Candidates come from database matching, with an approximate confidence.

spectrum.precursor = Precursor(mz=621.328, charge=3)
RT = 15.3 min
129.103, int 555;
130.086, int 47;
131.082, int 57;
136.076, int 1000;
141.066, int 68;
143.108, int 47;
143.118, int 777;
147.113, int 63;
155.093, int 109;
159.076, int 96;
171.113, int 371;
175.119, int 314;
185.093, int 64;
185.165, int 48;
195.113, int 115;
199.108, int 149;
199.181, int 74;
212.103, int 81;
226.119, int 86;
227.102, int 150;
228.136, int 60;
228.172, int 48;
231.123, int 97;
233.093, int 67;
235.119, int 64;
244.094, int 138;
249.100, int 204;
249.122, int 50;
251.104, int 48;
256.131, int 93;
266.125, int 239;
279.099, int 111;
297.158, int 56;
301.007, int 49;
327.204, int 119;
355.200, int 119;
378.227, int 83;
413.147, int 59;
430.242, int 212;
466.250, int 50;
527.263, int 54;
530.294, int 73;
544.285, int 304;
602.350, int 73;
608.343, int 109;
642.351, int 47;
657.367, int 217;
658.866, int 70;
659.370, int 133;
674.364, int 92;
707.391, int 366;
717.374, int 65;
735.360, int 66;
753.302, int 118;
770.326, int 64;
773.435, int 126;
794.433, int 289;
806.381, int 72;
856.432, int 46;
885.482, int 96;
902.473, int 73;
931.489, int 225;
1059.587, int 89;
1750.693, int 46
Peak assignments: {"131.08": "int(TG-CO)", "136.08": "Y immonium", "141.07": "int(TG-H2O)", "143.12": "a2", "159.08": "int(TG)", "171.11": "b2", "175.12": "y1", "199.11": "int(PT)", "212.10": "int(NP)", "228.14": "int(IN)", "228.17": "int(VK)", "251.10": "int(YD-CO)", "256.13": "int(PTG)", "279.10": "int(YD)", "355.20": "int(PTGV)", "430.24": "y4", "466.25": "b9²⁺", "527.26": "y5-NH3", "530.29": "y9²⁺", "544.29": "y5", "608.34": "y11²⁺", "657.37": "y6", "658.87": "y12²⁺", "707.39": "y13²⁺", "794.43": "y7", "931.49": "b9", "1059.59": "y9"}
Call: GLYDPTGVKHHINPTGR, confident
Modifications: none
Molecular formula: C82H128N26O24
Explained intensity: 60%
Cleavages seen: 11 of 16
Protein: S-adenosylmethionine synthase (metK, A0A0K2G880)
Residues: 211-227
Species: Nitrospira moscoviensis

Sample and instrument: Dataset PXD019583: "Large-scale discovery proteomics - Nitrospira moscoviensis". The sample comes from Nitrospira moscoviensis. Sample conditions: strain: M-1; genome: NZ_CP011801.1; material: cells; medium: NOB mineral salts medium with nitrite; setting: membrane bioreactor, steady state; extract: membrane protein fraction (DDM solubilised). Peptides were generated by digestion with trypsin. MS used: Q Exactive.